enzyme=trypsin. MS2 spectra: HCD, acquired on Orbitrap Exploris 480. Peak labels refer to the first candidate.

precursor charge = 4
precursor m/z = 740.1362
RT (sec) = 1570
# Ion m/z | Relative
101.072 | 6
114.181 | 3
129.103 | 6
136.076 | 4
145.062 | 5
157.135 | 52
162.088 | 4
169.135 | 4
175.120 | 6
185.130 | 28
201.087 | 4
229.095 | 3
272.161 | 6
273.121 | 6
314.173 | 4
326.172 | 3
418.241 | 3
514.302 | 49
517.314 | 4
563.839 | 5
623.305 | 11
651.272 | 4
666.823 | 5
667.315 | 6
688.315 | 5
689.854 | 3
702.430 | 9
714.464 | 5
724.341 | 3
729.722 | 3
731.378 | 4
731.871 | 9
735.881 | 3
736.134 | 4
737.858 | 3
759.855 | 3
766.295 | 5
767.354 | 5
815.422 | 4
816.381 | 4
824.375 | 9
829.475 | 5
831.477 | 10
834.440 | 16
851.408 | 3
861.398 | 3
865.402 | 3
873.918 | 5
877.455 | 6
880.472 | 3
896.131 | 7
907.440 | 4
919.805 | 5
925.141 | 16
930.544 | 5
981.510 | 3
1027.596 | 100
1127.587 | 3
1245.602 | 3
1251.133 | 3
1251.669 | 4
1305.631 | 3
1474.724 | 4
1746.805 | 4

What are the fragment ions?
175.12 y_1 +R, 418.24 y_4 +TAA, 517.31 y_5 +V, 702.43 y_7 +GK, 831.48 y_8 +E, 930.54 y_9 +V, 1027.60 y_10 +P, 514.30 y_10++, 563.84 y_11++ +V, 729.72 y_20+++, 815.42 y_23+++ +GAE, 1251.13 y_24++ +G, 834.44 y_24+++, 896.13 y_26+++ +GQ, 925.14 y_27+++ +S, 185.13 b_2 +AL, 272.16 b_3 +S, 1474.72 b_15, 737.86 b_15++, 907.44 b_18-H2O++, 157.14 a_2, 735.88 precursor-NH3++++, 145.06 int. SG, 201.09 int. AE, 229.10 int. NN, 273.12 int. SGQ, 314.17 int. EAL, 326.17 int. PVE, 101.07 imm Q, 136.08 imm Y, 736.13 precursor-NH3++++ isotope

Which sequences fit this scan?
ALSGQGGAEALREAYENNVPVEGKVTAAR (99%)

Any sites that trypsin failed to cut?
2 missed, following R12 and K24.